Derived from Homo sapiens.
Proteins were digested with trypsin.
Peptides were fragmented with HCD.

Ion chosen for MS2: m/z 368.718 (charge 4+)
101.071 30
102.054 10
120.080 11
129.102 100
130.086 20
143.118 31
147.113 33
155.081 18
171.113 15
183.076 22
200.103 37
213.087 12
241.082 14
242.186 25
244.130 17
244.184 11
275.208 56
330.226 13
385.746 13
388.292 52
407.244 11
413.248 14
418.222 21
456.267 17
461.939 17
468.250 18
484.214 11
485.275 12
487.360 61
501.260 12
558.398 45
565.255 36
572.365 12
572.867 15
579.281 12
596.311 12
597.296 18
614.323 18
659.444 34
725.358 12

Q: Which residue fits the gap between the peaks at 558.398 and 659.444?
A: Here the gap is 101.046, a match for threonine (T) with its residue mass of 101.048.

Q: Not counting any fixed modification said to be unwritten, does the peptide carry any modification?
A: No, none.

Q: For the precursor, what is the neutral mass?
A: (m/z − 1.00728) × 4 = 1470.843 Da.

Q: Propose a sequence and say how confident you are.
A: AQEDKLQTAVLKK
Assignment confidence: 0.99

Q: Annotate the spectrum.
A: imm. Q (101.071) | imm. E (102.054) | y1-H2O (129.102) | y1-NH3 (130.086) | internal AV-CO (143.118) | y1 (147.113) | internal AV (171.113) | b2-NH3 (183.076) | b2 (200.103) | internal KL (242.186) | internal DK (244.130) | y4++ (244.184) | y2 (275.208) | y6++ (330.226) | y7-NH3++ (385.746) | y3 (388.292) | internal DKLQ (485.275) | y4 (487.360) | y5 (558.398) | y10++ (572.365) | y10++ isotope (572.867) | y6 (659.444)

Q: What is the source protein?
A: Caldesmon (CALD1, Q05682), residues 423 to 435.

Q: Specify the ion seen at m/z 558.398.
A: What appears at m/z 558.398 is y5, namely the last 5 residues (AVLKK), charge 1+.

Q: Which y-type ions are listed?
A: y1, y2, y3, y4, y5, y6 and y10.